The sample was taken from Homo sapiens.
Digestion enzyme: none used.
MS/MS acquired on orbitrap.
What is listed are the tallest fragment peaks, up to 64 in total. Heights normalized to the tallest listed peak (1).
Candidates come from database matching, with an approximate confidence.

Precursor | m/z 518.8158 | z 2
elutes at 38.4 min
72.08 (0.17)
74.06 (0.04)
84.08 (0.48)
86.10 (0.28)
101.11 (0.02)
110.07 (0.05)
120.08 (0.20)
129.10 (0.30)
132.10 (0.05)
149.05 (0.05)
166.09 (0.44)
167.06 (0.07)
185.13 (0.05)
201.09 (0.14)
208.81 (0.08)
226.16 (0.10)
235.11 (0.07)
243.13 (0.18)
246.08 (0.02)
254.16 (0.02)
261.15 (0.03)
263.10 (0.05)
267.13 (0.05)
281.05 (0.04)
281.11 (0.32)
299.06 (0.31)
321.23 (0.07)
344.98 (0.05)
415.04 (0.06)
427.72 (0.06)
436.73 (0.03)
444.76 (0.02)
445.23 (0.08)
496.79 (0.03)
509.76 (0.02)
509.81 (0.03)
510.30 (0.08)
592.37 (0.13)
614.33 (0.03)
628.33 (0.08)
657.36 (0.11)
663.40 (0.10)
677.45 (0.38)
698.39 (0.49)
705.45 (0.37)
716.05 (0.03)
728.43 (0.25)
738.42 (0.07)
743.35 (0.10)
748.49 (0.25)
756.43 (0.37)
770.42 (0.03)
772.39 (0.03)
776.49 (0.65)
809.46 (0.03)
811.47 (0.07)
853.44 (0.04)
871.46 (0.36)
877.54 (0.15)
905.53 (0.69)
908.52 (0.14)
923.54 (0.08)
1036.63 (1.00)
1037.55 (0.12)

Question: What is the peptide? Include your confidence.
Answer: KVRAHLAEL (prob. 99%)

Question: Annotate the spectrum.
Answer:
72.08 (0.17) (imm(V))
74.06 (0.04) (?)
84.08 (0.48) (imm(K-17))
86.10 (0.28) (imm(L/I))
101.11 (0.02) (a1)
110.07 (0.05) (imm(H))
120.08 (0.20) (?)
129.10 (0.30) (?)
132.10 (0.05) (y1)
149.05 (0.05) (?)
166.09 (0.44) (?)
167.06 (0.07) (?)
185.13 (0.05) (?)
201.09 (0.14) (?)
208.81 (0.08) (?)
226.16 (0.10) (?)
235.11 (0.07) (?)
243.13 (0.18) (y2-18)
246.08 (0.02) (?)
254.16 (0.02) (?)
261.15 (0.03) (y2)
263.10 (0.05) (?)
267.13 (0.05) (?)
281.05 (0.04) (?)
281.11 (0.32) (?)
299.06 (0.31) (?)
321.23 (0.07) (?)
344.98 (0.05) (?)
415.04 (0.06) (?)
427.72 (0.06) (?)
436.73 (0.03) (?)
444.76 (0.02) (b8-17^2)
445.23 (0.08) (?)
496.79 (0.03) (?)
509.76 (0.02) (?)
509.81 (0.03) (precursor-18^2)
510.30 (0.08) (precursor-17^2)
592.37 (0.13) (b5)
614.33 (0.03) (?)
628.33 (0.08) (?)
657.36 (0.11) (?)
663.40 (0.10) (?)
677.45 (0.38) (a6)
698.39 (0.49) (?)
705.45 (0.37) (b6)
716.05 (0.03) (?)
728.43 (0.25) (?)
738.42 (0.07) (?)
743.35 (0.10) (?)
748.49 (0.25) (a7)
756.43 (0.37) (?)
770.42 (0.03) (?)
772.39 (0.03) (?)
776.49 (0.65) (b7)
809.46 (0.03) (y7)
811.47 (0.07) (?)
853.44 (0.04) (?)
871.46 (0.36) (?)
877.54 (0.15) (a8)
905.53 (0.69) (b8)
908.52 (0.14) (y8)
923.54 (0.08) (?)
1036.63 (1.00) (precursor)
1037.55 (0.12) (?)